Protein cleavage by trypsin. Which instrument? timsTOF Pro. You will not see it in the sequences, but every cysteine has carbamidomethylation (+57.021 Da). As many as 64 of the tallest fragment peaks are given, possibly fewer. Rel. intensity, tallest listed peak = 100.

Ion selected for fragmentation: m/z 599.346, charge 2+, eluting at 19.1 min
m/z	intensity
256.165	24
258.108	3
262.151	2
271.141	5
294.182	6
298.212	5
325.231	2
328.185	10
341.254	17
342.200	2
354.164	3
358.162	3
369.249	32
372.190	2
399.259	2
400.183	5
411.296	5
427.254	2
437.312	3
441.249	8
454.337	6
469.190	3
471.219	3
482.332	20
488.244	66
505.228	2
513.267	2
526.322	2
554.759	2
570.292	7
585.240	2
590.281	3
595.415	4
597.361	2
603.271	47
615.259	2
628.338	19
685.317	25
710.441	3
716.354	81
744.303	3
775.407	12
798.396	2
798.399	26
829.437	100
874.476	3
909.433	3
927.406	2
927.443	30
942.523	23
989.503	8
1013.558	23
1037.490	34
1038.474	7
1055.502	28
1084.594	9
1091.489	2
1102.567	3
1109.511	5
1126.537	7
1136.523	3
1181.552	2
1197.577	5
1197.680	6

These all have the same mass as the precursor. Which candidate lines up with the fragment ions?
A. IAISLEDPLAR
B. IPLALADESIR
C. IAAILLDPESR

The answer is C. Matching the b and y ions to the spectrum gives 3 for A, 2 for B and 13 for C.

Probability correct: 99%
What each peak is: 262.151 y2 | 488.244 y4 | 603.271 y5 | 716.354 y6 | 829.437 y7 | 942.523 y8 | 1013.558 y9 | 1084.594 y10 | 256.165 b3 | 369.249 b4 | 482.332 b5 | 595.415 b6 | 710.441 b7 | 471.219 y4-17 | 341.254 a4 | 454.337 a5 | 1197.680 p | 298.212 AIL internal | 342.200 LLD internal | 411.296 AILL internal
Another precursor seems to contribute: AAQELDEFFK, charge 2, m/z 599.29; its peaks: 271.141 b3 | 294.182 y2 | 400.183 b4 | 441.249 y3 | 513.267 b5 | 570.292 y4 | 685.317 y5 | 798.399 y6 | 927.443 y7 | 1055.502 y8 | 1126.537 y9